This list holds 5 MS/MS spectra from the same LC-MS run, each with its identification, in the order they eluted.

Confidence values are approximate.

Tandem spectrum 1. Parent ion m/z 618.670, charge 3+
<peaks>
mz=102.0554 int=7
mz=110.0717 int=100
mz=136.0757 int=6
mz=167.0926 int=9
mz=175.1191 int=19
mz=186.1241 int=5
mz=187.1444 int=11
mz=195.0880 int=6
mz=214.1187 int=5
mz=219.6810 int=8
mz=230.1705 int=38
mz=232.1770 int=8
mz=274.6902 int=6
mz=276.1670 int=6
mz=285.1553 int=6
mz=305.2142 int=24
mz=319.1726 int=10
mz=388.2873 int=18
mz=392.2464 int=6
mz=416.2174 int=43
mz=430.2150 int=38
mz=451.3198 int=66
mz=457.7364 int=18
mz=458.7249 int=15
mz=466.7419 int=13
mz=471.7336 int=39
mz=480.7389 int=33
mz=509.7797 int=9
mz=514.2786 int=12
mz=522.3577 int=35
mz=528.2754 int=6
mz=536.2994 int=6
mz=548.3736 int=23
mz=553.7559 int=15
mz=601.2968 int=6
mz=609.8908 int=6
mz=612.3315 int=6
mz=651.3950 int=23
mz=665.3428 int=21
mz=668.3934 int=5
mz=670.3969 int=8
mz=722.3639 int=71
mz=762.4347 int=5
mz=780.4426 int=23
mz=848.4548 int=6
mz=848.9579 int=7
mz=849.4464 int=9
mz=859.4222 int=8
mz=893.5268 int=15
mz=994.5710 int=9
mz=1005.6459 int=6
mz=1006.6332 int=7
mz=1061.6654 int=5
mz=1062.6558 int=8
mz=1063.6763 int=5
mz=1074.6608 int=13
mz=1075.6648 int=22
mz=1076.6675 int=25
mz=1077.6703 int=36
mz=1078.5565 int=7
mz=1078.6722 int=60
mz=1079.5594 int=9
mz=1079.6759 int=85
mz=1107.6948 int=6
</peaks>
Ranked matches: {"(tmtpro)-SGSEGHTLEEAK(tmtpro) isolated at M+1": 0.99}
Molecular formula: C66[13C]14H131N17[15N]4O28 | Explained intensity: 47% | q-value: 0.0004
Assignments:
<peaks>
mz=102.0554 int=7 immonium E
mz=110.0717 int=100 immonium H
mz=136.0757 int=6 ?
mz=167.0926 int=9 internal-GH-CO
mz=175.1191 int=19 ?
mz=186.1241 int=5 ?
mz=187.1444 int=11 ?
mz=195.0880 int=6 internal-GH
mz=214.1187 int=5 ?
mz=219.6810 int=8 ?
mz=230.1705 int=38 ?
mz=232.1770 int=8 ?
mz=274.6902 int=6 ?
mz=276.1670 int=6 ?
mz=285.1553 int=6 ?
mz=305.2142 int=24 tag ion
mz=319.1726 int=10 ?
mz=388.2873 int=18 ?
mz=392.2464 int=6 b1
mz=416.2174 int=43 ?
mz=430.2150 int=38 b6 2+
mz=451.3198 int=66 y1
mz=457.7364 int=18 ?
mz=458.7249 int=15 ?
mz=466.7419 int=13 ?
mz=471.7336 int=39 b7-H2O 2+
mz=480.7389 int=33 b7 2+
mz=509.7797 int=9 ?
mz=514.2786 int=12 ?
mz=522.3577 int=35 y2
mz=528.2754 int=6 b8-H2O 2+
mz=536.2994 int=6 b3
mz=548.3736 int=23 ?
mz=553.7559 int=15 ?
mz=601.2968 int=6 ?
mz=609.8908 int=6 ?
mz=612.3315 int=6 precursor-H2O 3+
mz=651.3950 int=23 y3
mz=665.3428 int=21 b4
mz=668.3934 int=5 ?
mz=670.3969 int=8 ?
mz=722.3639 int=71 b5
mz=762.4347 int=5 y4-H2O
mz=780.4426 int=23 y4
mz=848.4548 int=6 ?
mz=848.9579 int=7 ?
mz=849.4464 int=9 ?
mz=859.4222 int=8 b6
mz=893.5268 int=15 y5
mz=994.5710 int=9 y6
mz=1005.6459 int=6 ?
mz=1006.6332 int=7 ?
mz=1061.6654 int=5 ?
mz=1062.6558 int=8 ?
mz=1063.6763 int=5 ?
mz=1074.6608 int=13 ?
mz=1075.6648 int=22 ?
mz=1076.6675 int=25 ?
mz=1077.6703 int=36 ?
mz=1078.5565 int=7 ?
mz=1078.6722 int=60 ?
mz=1079.5594 int=9 ?
mz=1079.6759 int=85 ?
mz=1107.6948 int=6 ?
</peaks>

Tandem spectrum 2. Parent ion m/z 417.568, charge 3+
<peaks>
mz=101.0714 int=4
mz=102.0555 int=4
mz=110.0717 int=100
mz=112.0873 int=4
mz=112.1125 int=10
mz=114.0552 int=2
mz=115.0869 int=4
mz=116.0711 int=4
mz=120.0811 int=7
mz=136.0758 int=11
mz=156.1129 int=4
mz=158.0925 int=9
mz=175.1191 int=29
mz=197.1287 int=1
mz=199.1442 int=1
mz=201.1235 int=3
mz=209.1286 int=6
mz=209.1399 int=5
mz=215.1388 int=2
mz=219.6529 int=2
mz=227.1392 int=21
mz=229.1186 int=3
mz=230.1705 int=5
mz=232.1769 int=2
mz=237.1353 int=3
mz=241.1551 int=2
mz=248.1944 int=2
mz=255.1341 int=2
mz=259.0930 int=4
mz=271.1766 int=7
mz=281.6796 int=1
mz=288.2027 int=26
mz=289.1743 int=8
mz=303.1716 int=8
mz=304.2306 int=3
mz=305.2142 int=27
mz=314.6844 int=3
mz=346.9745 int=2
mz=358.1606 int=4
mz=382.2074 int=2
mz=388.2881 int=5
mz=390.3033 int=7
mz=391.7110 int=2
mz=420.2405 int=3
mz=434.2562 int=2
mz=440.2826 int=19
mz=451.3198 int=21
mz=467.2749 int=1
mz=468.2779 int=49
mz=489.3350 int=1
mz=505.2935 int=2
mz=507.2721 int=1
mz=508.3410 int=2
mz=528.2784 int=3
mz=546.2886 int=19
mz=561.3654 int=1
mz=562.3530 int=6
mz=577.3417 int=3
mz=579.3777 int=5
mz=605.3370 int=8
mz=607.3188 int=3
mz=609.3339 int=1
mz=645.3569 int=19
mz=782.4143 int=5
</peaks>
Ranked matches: {"(tmtpro)-YHVEEIR isolated at M+1": 0.99}
Molecular formula: C50[13C]7H89N13[15N]2O16 | Explained intensity: 71% | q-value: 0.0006
Assignments:
<peaks>
mz=101.0714 int=4 ?
mz=102.0555 int=4 immonium E
mz=110.0717 int=100 immonium H
mz=112.0873 int=4 immonium R-NH3
mz=112.1125 int=10 ?
mz=114.0552 int=2 ?
mz=115.0869 int=4 ?
mz=116.0711 int=4 ?
mz=120.0811 int=7 ?
mz=136.0758 int=11 immonium Y
mz=156.1129 int=4 ?
mz=158.0925 int=9 y1-NH3
mz=175.1191 int=29 y1
mz=197.1287 int=1 ?
mz=199.1442 int=1 ?
mz=201.1235 int=3 internal-VE-CO
mz=209.1286 int=6 y3 2+
mz=209.1399 int=5 internal-HV-CO
mz=215.1388 int=2 ?
mz=219.6529 int=2 ?
mz=227.1392 int=21 ?
mz=229.1186 int=3 internal-VE
mz=230.1705 int=5 ?
mz=232.1769 int=2 ?
mz=237.1353 int=3 internal-HV
mz=241.1551 int=2 ?
mz=248.1944 int=2 ?
mz=255.1341 int=2 ?
mz=259.0930 int=4 internal-EE
mz=271.1766 int=7 y2-NH3
mz=281.6796 int=1 ?
mz=288.2027 int=26 y2
mz=289.1743 int=8 ?
mz=303.1716 int=8 b2 2+
mz=304.2306 int=3 ?
mz=305.2142 int=27 tag ion
mz=314.6844 int=3 ?
mz=346.9745 int=2 ?
mz=358.1606 int=4 internal-VEE
mz=382.2074 int=2 ?
mz=388.2881 int=5 ?
mz=390.3033 int=7 ?
mz=391.7110 int=2 y6 2+
mz=420.2405 int=3 ?
mz=434.2562 int=2 ?
mz=440.2826 int=19 a1
mz=451.3198 int=21 ?
mz=467.2749 int=1 ?
mz=468.2779 int=49 b1
mz=489.3350 int=1 ?
mz=505.2935 int=2 ?
mz=507.2721 int=1 ?
mz=508.3410 int=2 ?
mz=528.2784 int=3 y4-H2O
mz=546.2886 int=19 y4
mz=561.3654 int=1 ?
mz=562.3530 int=6 ?
mz=577.3417 int=3 a2
mz=579.3777 int=5 ?
mz=605.3370 int=8 b2
mz=607.3188 int=3 ?
mz=609.3339 int=1 ?
mz=645.3569 int=19 y5
mz=782.4143 int=5 y6
</peaks>

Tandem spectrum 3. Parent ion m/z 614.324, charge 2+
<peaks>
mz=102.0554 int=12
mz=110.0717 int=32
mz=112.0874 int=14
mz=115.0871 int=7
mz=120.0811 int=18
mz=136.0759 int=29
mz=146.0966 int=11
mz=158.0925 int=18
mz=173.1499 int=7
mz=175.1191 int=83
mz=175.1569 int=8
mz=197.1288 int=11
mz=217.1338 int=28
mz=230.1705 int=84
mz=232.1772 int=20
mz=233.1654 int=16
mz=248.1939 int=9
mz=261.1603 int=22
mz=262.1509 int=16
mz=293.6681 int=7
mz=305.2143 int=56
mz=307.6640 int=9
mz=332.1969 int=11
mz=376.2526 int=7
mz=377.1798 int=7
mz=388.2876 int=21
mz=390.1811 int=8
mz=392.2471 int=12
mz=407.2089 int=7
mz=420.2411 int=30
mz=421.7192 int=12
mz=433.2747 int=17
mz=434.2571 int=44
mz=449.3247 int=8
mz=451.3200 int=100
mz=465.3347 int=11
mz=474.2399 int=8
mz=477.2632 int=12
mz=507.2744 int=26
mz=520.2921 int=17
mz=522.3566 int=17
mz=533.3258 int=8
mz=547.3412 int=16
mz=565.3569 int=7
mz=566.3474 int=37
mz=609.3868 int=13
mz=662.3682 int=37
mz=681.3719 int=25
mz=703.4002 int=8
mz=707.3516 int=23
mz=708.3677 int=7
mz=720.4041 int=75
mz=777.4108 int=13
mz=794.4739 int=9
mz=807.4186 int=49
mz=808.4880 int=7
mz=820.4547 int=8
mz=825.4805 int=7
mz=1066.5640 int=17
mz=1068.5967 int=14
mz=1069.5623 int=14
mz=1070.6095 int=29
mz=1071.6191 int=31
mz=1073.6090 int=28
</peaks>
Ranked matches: {"(tmtpro)-DGTEITMR isolated at M+1": 0.98}
Molecular formula: C44[13C]7H88N12[15N]2O18S | Explained intensity: 21% | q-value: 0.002
Assignments:
<peaks>
mz=102.0554 int=12 immonium E
mz=110.0717 int=32 ?
mz=112.0874 int=14 immonium R-NH3
mz=115.0871 int=7 ?
mz=120.0811 int=18 ?
mz=136.0759 int=29 ?
mz=146.0966 int=11 ?
mz=158.0925 int=18 y1-NH3
mz=173.1499 int=7 ?
mz=175.1191 int=83 y1
mz=175.1569 int=8 ?
mz=197.1288 int=11 ?
mz=217.1338 int=28 ?
mz=230.1705 int=84 ?
mz=232.1772 int=20 ?
mz=233.1654 int=16 ?
mz=248.1939 int=9 ?
mz=261.1603 int=22 ?
mz=262.1509 int=16 ?
mz=293.6681 int=7 ?
mz=305.2143 int=56 tag ion
mz=307.6640 int=9 ?
mz=332.1969 int=11 ?
mz=376.2526 int=7 ?
mz=377.1798 int=7 ?
mz=388.2876 int=21 ?
mz=390.1811 int=8 y3-NH3
mz=392.2471 int=12 a1
mz=407.2089 int=7 y3
mz=420.2411 int=30 b1
mz=421.7192 int=12 ?
mz=433.2747 int=17 ?
mz=434.2571 int=44 ?
mz=449.3247 int=8 ?
mz=451.3200 int=100 ?
mz=465.3347 int=11 ?
mz=474.2399 int=8 ?
mz=477.2632 int=12 b2
mz=507.2744 int=26 ?
mz=520.2921 int=17 y4
mz=522.3566 int=17 ?
mz=533.3258 int=8 ?
mz=547.3412 int=16 ?
mz=565.3569 int=7 ?
mz=566.3474 int=37 ?
mz=609.3868 int=13 ?
mz=662.3682 int=37 ?
mz=681.3719 int=25 ?
mz=703.4002 int=8 ?
mz=707.3516 int=23 b4
mz=708.3677 int=7 ?
mz=720.4041 int=75 ?
mz=777.4108 int=13 ?
mz=794.4739 int=9 ?
mz=807.4186 int=49 ?
mz=808.4880 int=7 ?
mz=820.4547 int=8 ?
mz=825.4805 int=7 ?
mz=1066.5640 int=17 ?
mz=1068.5967 int=14 ?
mz=1069.5623 int=14 ?
mz=1070.6095 int=29 ?
mz=1071.6191 int=31 ?
mz=1073.6090 int=28 ?
</peaks>

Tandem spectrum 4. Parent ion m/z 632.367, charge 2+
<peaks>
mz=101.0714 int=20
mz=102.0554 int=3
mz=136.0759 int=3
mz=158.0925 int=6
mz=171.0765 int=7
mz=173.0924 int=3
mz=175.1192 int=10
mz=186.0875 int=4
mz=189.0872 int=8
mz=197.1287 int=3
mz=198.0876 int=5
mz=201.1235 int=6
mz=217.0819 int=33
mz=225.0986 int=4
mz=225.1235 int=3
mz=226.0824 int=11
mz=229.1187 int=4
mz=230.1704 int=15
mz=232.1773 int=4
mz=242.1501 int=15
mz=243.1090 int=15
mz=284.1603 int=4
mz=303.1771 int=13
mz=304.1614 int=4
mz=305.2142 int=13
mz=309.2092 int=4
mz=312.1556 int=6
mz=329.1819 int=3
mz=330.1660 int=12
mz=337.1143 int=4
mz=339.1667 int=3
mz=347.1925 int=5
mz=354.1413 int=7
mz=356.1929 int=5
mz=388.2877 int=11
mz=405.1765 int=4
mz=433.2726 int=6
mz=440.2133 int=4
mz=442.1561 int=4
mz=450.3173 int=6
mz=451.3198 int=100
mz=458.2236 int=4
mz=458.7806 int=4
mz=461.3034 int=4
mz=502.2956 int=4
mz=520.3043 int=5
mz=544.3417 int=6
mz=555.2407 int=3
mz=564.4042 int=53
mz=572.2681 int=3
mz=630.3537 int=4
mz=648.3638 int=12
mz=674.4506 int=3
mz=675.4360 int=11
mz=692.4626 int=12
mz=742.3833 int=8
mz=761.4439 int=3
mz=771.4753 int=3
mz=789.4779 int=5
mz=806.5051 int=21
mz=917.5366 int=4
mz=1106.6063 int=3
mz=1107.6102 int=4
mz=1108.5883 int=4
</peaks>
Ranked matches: {"TDLQNQLK(tmtpro)": 0.99}
Molecular formula: C48[13C]7H95N13[15N]2O18 | Explained intensity: 62% | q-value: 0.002
Assignments:
<peaks>
mz=101.0714 int=20 immonium Q
mz=102.0554 int=3 ?
mz=136.0759 int=3 ?
mz=158.0925 int=6 ?
mz=171.0765 int=7 ?
mz=173.0924 int=3 ?
mz=175.1192 int=10 ?
mz=186.0875 int=4 ?
mz=189.0872 int=8 a2
mz=197.1287 int=3 ?
mz=198.0876 int=5 ?
mz=201.1235 int=6 internal-DL-CO
mz=217.0819 int=33 b2
mz=225.0986 int=4 ?
mz=225.1235 int=3 ?
mz=226.0824 int=11 ?
mz=229.1187 int=4 internal-DL
mz=230.1704 int=15 ?
mz=232.1773 int=4 ?
mz=242.1501 int=15 internal-LQ
mz=243.1090 int=15 internal-QN
mz=284.1603 int=4 ?
mz=303.1771 int=13 ?
mz=304.1614 int=4 ?
mz=305.2142 int=13 tag ion
mz=309.2092 int=4 ?
mz=312.1556 int=6 b3-H2O
mz=329.1819 int=3 ?
mz=330.1660 int=12 b3
mz=337.1143 int=4 ?
mz=339.1667 int=3 ?
mz=347.1925 int=5 ?
mz=354.1413 int=7 ?
mz=356.1929 int=5 internal-LQN
mz=388.2877 int=11 ?
mz=405.1765 int=4 ?
mz=433.2726 int=6 ?
mz=440.2133 int=4 b4-H2O
mz=442.1561 int=4 ?
mz=450.3173 int=6 ?
mz=451.3198 int=100 y1
mz=458.2236 int=4 b4
mz=458.7806 int=4 ?
mz=461.3034 int=4 ?
mz=502.2956 int=4 ?
mz=520.3043 int=5 ?
mz=544.3417 int=6 ?
mz=555.2407 int=3 b5-NH3
mz=564.4042 int=53 y2
mz=572.2681 int=3 b5
mz=630.3537 int=4 ?
mz=648.3638 int=12 ?
mz=674.4506 int=3 y3-H2O
mz=675.4360 int=11 y3-NH3
mz=692.4626 int=12 y3
mz=742.3833 int=8 ?
mz=761.4439 int=3 ?
mz=771.4753 int=3 ?
mz=789.4779 int=5 y4-NH3
mz=806.5051 int=21 y4
mz=917.5366 int=4 y5-NH3
mz=1106.6063 int=3 ?
mz=1107.6102 int=4 ?
mz=1108.5883 int=4 ?
</peaks>

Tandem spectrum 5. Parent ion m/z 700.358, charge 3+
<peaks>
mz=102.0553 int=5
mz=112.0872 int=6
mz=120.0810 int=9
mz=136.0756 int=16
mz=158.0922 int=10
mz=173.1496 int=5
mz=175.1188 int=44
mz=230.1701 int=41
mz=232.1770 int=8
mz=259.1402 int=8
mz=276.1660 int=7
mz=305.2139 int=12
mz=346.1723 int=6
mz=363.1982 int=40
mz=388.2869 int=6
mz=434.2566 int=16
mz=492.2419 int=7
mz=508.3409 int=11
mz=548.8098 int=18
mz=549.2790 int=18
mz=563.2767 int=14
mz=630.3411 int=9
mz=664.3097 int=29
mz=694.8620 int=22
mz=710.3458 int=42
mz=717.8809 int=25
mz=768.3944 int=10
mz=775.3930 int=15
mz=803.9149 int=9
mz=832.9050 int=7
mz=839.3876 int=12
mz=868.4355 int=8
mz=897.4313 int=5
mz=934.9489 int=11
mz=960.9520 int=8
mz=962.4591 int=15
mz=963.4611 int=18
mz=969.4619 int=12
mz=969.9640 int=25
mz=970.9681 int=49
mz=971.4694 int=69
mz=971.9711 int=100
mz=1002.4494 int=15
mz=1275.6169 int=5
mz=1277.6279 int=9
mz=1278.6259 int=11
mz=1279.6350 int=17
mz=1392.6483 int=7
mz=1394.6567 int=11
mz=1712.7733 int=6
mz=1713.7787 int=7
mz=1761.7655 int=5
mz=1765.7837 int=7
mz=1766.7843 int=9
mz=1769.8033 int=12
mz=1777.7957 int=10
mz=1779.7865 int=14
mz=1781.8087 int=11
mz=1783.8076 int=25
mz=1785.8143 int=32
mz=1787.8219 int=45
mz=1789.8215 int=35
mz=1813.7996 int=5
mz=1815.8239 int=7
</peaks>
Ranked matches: {"(tmtpro)-EDDK(tmtpro)YEFAESTR isolated at M+1": 0.99}
Molecular formula: C79[13C]14H142N18[15N]4O32 | Explained intensity: 39% | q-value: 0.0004
Assignments:
<peaks>
mz=102.0553 int=5 immonium E
mz=112.0872 int=6 immonium R-NH3
mz=120.0810 int=9 immonium F
mz=136.0756 int=16 immonium Y
mz=158.0922 int=10 y1-NH3
mz=173.1496 int=5 ?
mz=175.1188 int=44 y1
mz=230.1701 int=41 ?
mz=232.1770 int=8 ?
mz=259.1402 int=8 y2-NH3
mz=276.1660 int=7 y2
mz=305.2139 int=12 tag ion
mz=346.1723 int=6 y3-NH3
mz=363.1982 int=40 y3
mz=388.2869 int=6 ?
mz=434.2566 int=16 b1
mz=492.2419 int=7 y4
mz=508.3409 int=11 ?
mz=548.8098 int=18 b4 2+
mz=549.2790 int=18 b2
mz=563.2767 int=14 y5
mz=630.3411 int=9 b5 2+
mz=664.3097 int=29 b3
mz=694.8620 int=22 b6 2+
mz=710.3458 int=42 y6
mz=717.8809 int=25 y9 2+
mz=768.3944 int=10 b7 2+
mz=775.3930 int=15 y10 2+
mz=803.9149 int=9 b8 2+
mz=832.9050 int=7 y11 2+
mz=839.3876 int=12 y7
mz=868.4355 int=8 b9 2+
mz=897.4313 int=5 ?
mz=934.9489 int=11 ?
mz=960.9520 int=8 ?
mz=962.4591 int=15 ?
mz=963.4611 int=18 ?
mz=969.4619 int=12 ?
mz=969.9640 int=25 ?
mz=970.9681 int=49 ?
mz=971.4694 int=69 ?
mz=971.9711 int=100 ?
mz=1002.4494 int=15 y8
mz=1275.6169 int=5 ?
mz=1277.6279 int=9 ?
mz=1278.6259 int=11 ?
mz=1279.6350 int=17 ?
mz=1392.6483 int=7 ?
mz=1394.6567 int=11 ?
mz=1712.7733 int=6 ?
mz=1713.7787 int=7 ?
mz=1761.7655 int=5 ?
mz=1765.7837 int=7 ?
mz=1766.7843 int=9 ?
mz=1769.8033 int=12 ?
mz=1777.7957 int=10 ?
mz=1779.7865 int=14 ?
mz=1781.8087 int=11 ?
mz=1783.8076 int=25 ?
mz=1785.8143 int=32 ?
mz=1787.8219 int=45 ?
mz=1789.8215 int=35 ?
mz=1813.7996 int=5 ?
mz=1815.8239 int=7 ?
</peaks>

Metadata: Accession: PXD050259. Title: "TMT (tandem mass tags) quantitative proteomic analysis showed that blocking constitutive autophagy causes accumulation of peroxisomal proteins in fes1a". The sample was prepared from Arabidopsis thaliana. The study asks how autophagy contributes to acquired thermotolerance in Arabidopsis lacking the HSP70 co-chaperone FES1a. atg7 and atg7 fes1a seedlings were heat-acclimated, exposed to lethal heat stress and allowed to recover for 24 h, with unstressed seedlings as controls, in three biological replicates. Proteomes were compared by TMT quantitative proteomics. Sample details: material: seedlings; medium: MS solid medium. Proteins were proteolysed with trypsin. Acquisition: HCD on Q Exactive HF.